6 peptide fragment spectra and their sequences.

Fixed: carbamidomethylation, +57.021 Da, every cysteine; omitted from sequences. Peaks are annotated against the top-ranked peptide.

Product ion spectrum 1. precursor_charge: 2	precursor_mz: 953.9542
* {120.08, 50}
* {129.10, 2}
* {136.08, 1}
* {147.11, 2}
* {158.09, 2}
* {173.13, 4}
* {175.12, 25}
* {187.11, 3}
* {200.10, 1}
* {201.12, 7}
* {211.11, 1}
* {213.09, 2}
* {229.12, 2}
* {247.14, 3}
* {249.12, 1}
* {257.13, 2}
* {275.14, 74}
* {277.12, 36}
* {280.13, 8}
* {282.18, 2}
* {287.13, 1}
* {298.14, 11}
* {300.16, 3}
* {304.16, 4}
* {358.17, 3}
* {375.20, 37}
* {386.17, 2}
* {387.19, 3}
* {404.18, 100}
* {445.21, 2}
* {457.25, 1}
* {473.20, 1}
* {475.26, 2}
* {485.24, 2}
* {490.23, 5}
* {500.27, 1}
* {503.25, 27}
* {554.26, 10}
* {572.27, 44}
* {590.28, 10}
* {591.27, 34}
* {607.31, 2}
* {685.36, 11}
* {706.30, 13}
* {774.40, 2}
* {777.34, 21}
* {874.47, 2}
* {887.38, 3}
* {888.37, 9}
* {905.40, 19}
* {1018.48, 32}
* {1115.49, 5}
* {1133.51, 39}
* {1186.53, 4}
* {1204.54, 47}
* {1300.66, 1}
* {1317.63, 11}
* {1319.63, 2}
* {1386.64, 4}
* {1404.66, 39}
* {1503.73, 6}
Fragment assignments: {"immonium F": 120.08, "y1-NH3": 158.09, "int SL-CO": 173.13, "y1": 175.12, "int VS": 187.11, "int QA": 200.10, "int SL": 201.12, "int EV-H2O": 211.11, "int EV": 229.12, "a2": 247.14, "int FE-CO": 249.12, "b2-H2O": 257.13, "b2": 275.14, "int FE": 277.12, "y2-NH3": 287.13, "int LAD": 300.16, "y2": 304.16, "y3-NH3": 358.17, "y3": 375.20, "b3-H2O": 386.17, "int SLAD": 387.19, "b3": 404.18, "y4-NH3": 473.20, "a4": 475.26, "b4-H2O": 485.24, "y4": 490.23, "b4": 503.25, "b5-H2O": 572.27, "b5": 590.28, "y5": 591.27, "b6-H2O": 685.36, "y6": 706.30, "b7": 774.40, "y7": 777.34, "y8-H2O": 887.38, "y8-NH3": 888.37, "y8": 905.40, "y9": 1018.48, "y10-H2O": 1115.49, "y10": 1133.51, "y11-H2O": 1186.53, "y11": 1204.54, "y12": 1317.63, "y13-H2O": 1386.64, "y13": 1404.66, "y14": 1503.73}
Proposed peptide: (fo)-VFEVSLADLQADTDAER
Probability: 85%
Formula: C81H127N21O32
Precursor mass error: -0.9 ppm
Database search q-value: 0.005
Protein match: Small ribosomal subunit protein eS1 (Q95V35)
Position in protein: 66-82

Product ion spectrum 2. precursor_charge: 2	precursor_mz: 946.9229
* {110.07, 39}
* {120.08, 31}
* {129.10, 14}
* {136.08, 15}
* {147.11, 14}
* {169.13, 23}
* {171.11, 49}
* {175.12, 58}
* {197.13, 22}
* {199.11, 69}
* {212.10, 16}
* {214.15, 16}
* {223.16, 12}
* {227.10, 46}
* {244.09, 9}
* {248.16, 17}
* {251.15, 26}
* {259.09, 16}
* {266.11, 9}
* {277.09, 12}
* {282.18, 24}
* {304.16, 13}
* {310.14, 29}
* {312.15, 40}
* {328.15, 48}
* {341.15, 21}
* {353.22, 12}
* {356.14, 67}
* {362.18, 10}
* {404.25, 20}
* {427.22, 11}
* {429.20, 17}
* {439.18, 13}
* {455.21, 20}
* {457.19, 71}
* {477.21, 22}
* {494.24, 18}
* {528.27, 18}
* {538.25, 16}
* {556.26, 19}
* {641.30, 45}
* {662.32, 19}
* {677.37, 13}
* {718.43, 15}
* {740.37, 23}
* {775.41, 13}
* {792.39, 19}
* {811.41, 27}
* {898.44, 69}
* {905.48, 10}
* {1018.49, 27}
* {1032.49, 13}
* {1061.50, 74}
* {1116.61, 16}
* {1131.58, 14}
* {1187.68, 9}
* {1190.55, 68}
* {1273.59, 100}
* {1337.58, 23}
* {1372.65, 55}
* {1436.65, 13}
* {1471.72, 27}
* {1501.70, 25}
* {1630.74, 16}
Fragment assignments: {"immonium F": 120.08, "immonium Y": 136.08, "a2": 171.11, "y1": 175.12, "b2": 199.11, "int PE": 227.10, "int EE": 259.09, "int M(ox)E": 277.09, "y2": 304.16, "b3-H2O": 310.14, "b3": 328.15, "int PEE": 356.14, "a4": 429.20, "b4-H2O": 439.18, "int PEEV": 455.21, "b4": 457.19, "y3-NH3": 477.21, "y3": 494.24, "a5": 528.27, "b5-H2O": 538.25, "b5": 556.26, "y4": 641.30, "y5": 740.37, "y6": 811.41, "y7": 898.44, "y8": 1061.50, "y9": 1190.55, "y10-CH4SO": 1273.59, "y10": 1337.58, "y11-CH4SO": 1372.65, "y11": 1436.65, "y12-CH4SO": 1501.70, "y13-CH4SO": 1630.74}
Proposed peptide: TPEEVM(ox)EYSAVFW(kyn)ER
Probability: 90%
Formula: C84H121N19O29S
Precursor mass error: +0.7 ppm
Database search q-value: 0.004

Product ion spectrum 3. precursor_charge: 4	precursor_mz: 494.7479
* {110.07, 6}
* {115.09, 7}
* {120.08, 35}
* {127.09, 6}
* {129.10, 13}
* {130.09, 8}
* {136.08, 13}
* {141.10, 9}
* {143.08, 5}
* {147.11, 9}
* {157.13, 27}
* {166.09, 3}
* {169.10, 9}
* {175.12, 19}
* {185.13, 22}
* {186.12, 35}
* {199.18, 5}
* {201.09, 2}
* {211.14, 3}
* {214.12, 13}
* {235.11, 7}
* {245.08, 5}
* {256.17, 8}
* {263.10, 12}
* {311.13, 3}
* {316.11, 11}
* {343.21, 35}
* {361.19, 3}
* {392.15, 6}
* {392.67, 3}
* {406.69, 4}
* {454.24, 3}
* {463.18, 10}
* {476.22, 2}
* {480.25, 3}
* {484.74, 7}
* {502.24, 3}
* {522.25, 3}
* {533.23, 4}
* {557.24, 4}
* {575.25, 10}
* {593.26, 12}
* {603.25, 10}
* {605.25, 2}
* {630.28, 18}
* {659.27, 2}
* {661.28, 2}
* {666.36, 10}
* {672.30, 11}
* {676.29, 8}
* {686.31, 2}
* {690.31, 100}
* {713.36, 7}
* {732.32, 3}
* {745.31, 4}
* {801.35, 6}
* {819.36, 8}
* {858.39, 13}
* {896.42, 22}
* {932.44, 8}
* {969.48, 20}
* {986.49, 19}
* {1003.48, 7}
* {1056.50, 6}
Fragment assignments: {"immonium F": 120.08, "y1": 175.12, "a2": 186.12, "b2": 214.12, "int LAA": 256.17, "int DEA": 316.11, "y3": 343.21, "b3": 361.19, "int FDE": 392.15, "y4-H2O": 454.24, "int FDEA": 463.18, "y9^2": 502.24, "b5": 605.25, "b6-NH3": 659.27, "y6": 666.36, "b6": 676.29, "y7-H2O": 801.35, "y7": 819.36, "y8": 932.44, "y9": 1003.48, "y10-H2O": 1056.50}
Proposed peptide: NVFDEAILAALEPPEPAR with an aluminium ion in place of three protons (+23.958 Da); the site is not settled
Probability: 90%

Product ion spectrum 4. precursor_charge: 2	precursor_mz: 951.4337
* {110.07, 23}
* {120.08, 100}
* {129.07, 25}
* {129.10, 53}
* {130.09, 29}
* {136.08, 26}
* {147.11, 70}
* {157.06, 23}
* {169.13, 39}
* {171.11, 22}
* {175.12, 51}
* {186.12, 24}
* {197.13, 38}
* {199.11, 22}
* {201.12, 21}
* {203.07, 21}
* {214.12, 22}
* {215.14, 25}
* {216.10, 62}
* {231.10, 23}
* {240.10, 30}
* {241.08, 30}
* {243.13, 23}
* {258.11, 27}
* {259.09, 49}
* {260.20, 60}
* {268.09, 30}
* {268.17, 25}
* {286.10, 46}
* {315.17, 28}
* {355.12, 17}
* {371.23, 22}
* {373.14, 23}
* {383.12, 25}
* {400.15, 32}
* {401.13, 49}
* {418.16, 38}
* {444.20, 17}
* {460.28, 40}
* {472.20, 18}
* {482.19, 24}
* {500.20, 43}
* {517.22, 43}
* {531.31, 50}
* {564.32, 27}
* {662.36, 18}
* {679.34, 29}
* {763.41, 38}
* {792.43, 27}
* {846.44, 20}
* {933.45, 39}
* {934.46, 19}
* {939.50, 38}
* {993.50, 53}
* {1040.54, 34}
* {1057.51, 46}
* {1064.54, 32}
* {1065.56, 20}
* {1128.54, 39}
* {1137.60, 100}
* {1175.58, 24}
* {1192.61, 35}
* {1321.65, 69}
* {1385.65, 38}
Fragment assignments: {"immonium F": 120.08, "y1-H2O": 129.10, "y1-NH3": 130.09, "y1": 147.11, "b2": 203.07, "y2": 260.20, "b3-H2O": 286.10, "int TNV": 315.17, "y3-H2O": 371.23, "b4-H2O": 400.15, "b4-NH3": 401.13, "b4": 418.16, "y4": 460.28, "b5-NH3": 500.20, "b5": 517.22, "y5": 531.31, "y6": 662.36, "y7": 763.41, "y8-CH4SO": 846.44, "y9-CH4SO": 993.50, "y9": 1057.51, "y10-CH4SO": 1064.54, "y10": 1128.54, "y11-CH4SO": 1192.61, "y12-CH4SO": 1321.65, "y12": 1385.65}
Proposed peptide: N(deam)STNVEQAFM(ox)TMAAEIK
Probability: 95%
Formula: C79H128N20O30S2
Precursor mass error: -1.0 ppm
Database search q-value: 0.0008

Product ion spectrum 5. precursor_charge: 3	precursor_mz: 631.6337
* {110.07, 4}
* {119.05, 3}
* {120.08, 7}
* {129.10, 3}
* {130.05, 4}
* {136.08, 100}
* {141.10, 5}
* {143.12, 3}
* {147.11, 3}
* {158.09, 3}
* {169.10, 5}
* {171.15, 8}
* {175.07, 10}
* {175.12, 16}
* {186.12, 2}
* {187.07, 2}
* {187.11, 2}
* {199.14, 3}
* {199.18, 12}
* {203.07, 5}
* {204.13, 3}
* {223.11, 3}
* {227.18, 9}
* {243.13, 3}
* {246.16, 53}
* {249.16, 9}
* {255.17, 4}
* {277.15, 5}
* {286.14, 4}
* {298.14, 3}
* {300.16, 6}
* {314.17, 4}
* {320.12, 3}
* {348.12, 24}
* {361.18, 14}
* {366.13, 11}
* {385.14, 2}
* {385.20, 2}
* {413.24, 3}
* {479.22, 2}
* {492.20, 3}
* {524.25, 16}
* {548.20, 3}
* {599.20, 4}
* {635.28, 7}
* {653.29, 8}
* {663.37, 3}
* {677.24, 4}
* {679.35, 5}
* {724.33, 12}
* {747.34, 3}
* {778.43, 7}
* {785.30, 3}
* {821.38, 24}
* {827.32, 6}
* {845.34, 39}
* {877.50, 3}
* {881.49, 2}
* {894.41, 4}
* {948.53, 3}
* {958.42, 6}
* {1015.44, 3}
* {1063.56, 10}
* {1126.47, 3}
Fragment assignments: {"immonium Y": 136.08, "int PA-CO": 141.10, "y1-NH3": 158.09, "int PA": 169.10, "a2": 175.07, "y1": 175.12, "int DA": 187.07, "int LI-CO": 199.18, "b2": 203.07, "int LI": 227.18, "int LE": 243.13, "y2": 246.16, "int YL-CO": 249.16, "int YL": 277.15, "b3-H2O": 348.12, "y3": 361.18, "b3": 366.13, "b4": 479.22, "y4": 524.25, "y5": 677.24, "y7-H2O": 827.32, "y7": 845.34, "y8": 958.42}
Proposed peptide: DSYLILETLPAEYDAR and an aluminium ion in place of three protons (+23.958 Da), position not fixed by the fragments
Probability: 90%

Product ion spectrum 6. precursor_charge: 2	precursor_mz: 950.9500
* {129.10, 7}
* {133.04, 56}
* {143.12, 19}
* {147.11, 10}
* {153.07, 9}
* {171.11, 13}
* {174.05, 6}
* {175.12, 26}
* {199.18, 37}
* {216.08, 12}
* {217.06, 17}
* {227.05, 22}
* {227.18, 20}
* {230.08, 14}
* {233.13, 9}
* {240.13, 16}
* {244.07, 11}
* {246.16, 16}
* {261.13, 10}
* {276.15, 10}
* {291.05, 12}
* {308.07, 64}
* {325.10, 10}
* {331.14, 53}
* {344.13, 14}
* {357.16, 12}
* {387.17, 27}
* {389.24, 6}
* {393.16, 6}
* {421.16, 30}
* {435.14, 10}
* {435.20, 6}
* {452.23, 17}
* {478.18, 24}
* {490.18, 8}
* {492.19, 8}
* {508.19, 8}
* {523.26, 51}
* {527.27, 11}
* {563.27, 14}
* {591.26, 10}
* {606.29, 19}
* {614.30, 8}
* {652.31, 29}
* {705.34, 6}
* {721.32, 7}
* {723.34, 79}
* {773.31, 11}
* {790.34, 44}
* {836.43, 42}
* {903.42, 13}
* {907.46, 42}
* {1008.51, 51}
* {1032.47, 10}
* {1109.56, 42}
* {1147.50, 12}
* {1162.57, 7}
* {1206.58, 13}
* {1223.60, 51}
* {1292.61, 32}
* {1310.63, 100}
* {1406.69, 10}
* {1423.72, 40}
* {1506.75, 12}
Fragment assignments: {"immonium C(cam)": 133.04, "a2": 143.12, "b2": 171.11, "y1": 175.12, "int M(ox)L-CO": 233.13, "int M(ox)L": 261.13, "int CM(ox)": 308.07, "b3": 331.14, "int CM(ox)L": 421.16, "y3-NH3": 435.20, "y3": 452.23, "b4": 478.18, "int CM(ox)LS": 508.19, "y4": 523.26, "b5-CH4SO": 527.27, "a5": 563.27, "b5": 591.26, "b6-CH4SO": 614.30, "y5": 652.31, "y6": 723.34, "y7": 836.43, "y8": 907.46, "y9": 1008.51, "y10": 1109.56, "y11-NH3": 1206.58, "y11": 1223.60, "y12-H2O": 1292.61, "y12": 1310.63, "y13-NH3": 1406.69, "y13": 1423.72, "y14-CH4SO": 1506.75}
Proposed peptide: AVCM(ox)LSNTTAIAEAW(kyn)SR
Probability: 90%
Formula: C78H129N23O28S2
Precursor mass error: +1.9 ppm
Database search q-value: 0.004
Protein match: Tubulin alpha chain (LOC118281144, A0A2H1WFF5)
Position in protein: 374-390

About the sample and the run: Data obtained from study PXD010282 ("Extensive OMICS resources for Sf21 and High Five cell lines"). Species listed for the study: Spodoptera frugiperda and Trichoplusia ni. Proteolysis: trypsin. Fragment m/z values are singly charged equivalents where a charge could be assigned, and as recorded otherwise.